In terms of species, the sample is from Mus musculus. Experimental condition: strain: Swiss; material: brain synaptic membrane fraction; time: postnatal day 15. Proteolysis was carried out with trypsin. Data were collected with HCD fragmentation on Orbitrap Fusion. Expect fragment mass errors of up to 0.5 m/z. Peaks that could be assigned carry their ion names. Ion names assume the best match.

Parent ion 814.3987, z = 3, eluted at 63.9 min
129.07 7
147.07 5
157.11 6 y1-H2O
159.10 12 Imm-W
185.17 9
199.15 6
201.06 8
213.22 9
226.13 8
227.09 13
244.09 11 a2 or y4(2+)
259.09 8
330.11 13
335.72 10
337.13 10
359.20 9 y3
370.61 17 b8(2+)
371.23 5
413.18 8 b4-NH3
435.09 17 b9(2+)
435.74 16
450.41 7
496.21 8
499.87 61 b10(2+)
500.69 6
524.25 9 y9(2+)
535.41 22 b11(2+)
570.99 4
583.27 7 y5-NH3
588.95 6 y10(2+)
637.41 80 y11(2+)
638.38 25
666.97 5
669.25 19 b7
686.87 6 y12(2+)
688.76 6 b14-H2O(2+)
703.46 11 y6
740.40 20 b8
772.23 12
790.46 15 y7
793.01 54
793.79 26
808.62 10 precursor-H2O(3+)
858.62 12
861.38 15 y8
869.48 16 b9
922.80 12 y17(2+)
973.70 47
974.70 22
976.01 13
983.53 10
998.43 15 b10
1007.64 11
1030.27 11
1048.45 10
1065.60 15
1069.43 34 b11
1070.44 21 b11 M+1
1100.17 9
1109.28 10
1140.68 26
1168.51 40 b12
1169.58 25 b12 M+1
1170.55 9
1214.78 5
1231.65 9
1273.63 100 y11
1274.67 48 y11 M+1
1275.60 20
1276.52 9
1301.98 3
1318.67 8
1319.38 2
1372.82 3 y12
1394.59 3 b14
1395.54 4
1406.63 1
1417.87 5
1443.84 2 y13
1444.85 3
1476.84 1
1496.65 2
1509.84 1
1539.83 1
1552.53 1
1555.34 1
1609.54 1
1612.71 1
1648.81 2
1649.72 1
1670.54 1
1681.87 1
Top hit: DRASPAAAEEAVPEWASCLKSPR, very strong, 99%
Mass error: -2.6 ppm
Share of listed intensity explained: 55%
Bonds covered: 13 of 22
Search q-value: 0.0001
Species: Mus musculus
Residues the ladder does not order: D1-A6, C18-K20, S21-R23